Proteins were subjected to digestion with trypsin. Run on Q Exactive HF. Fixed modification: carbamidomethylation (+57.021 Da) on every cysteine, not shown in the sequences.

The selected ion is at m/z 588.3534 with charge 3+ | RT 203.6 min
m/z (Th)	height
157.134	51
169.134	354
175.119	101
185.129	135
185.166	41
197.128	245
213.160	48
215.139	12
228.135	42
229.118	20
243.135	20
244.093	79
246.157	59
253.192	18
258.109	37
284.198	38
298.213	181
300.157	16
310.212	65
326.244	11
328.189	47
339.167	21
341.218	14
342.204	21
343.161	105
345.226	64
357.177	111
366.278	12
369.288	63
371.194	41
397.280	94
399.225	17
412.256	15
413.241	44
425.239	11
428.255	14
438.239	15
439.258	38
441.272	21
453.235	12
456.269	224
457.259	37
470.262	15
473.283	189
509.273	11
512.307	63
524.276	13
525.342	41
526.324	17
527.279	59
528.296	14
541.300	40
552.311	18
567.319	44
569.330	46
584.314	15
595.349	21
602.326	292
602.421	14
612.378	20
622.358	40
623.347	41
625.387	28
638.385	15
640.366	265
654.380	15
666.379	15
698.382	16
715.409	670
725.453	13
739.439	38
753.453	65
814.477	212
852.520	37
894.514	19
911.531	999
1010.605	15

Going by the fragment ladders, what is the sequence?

From precursor m/z 588.3534 and charge 3+, the neutral mass comes to 1762.038 Da.

y series, reading in from the C-terminus, initial value water plus a proton (19.018):
y1 175.119: +156.101 = R
y2 246.157: +71.038 = A
y3 345.226: +99.069 = V
y4 473.283: +128.057 = Q
y5 602.326: +129.043 = E
y6 715.409: +113.083 = L/I
y7 814.477: +99.068 = V
y8 911.531: +97.054 = P
y9 1010.605: +99.074 = V
Beyond the last y ion, up to the whole peptide (MH+): 752.44 = an unassigned stretch

b ions read from the N-terminal end; the starting point is a proton (1.007):
b2 185.129: +184.122 = a gap consistent with A + L/I
b3 298.213: +113.084 = L/I
b4 397.280: +99.067 = V
b5 525.342: +128.062 = Q
b6 640.366: +115.024 = D
b7 753.453: +113.087 = L/I
b8 852.520: +99.067 = V

From these steps alone: <184.122>LVQDLVPVLEQVAR. Any L could be I.

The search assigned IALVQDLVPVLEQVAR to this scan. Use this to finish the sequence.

IA accounts for the 184.122 gap (calc. 184.121).
Whole peptide: calculated 1762.035 Da, measured 1762.038.

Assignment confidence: 0.99
Interpreted peaks: 911.531 = y8; 715.409 = y6; 169.134 = VP-CO internal; 602.326 = y5; 640.366 = b6; 197.128 = VP internal; 456.269 = y8^2; 814.477 = y7; 473.283 = y4; 298.213 = b3; 185.129 = b2; 357.177 = QDL internal; 343.161 = VQD internal; 175.119 = y1; 397.280 = b4; 244.093 = QD internal; 753.453 = b7; 310.212 = LVP internal; 345.226 = y3; 369.288 = a4; 246.157 = y2; 157.134 = a2; 213.160 = LV internal; 328.189 = DLV internal; 228.135 = VQ internal; 525.342 = b5; 185.166 = LV-CO internal; 371.194 = LEQ internal; 622.358 = b6-H2O; 284.198 = ALV internal; 439.258 = PVLE internal; 258.109 = EQ internal; 852.520 = b8; 342.204 = VLE internal; 243.135 = LE internal; 229.118 = DL internal; 399.225 = y7-NH3^2; 698.382 = y6-NH3; 470.262 = VLEQ internal; 412.256 = ALVQ internal; 666.379 = PVLEQV internal; 1010.605 = y9; 584.314 = y5-H2O; 341.218 = LVQ internal; 725.453 = a7; 215.139 = LE-CO internal; 425.239 = DLVP internal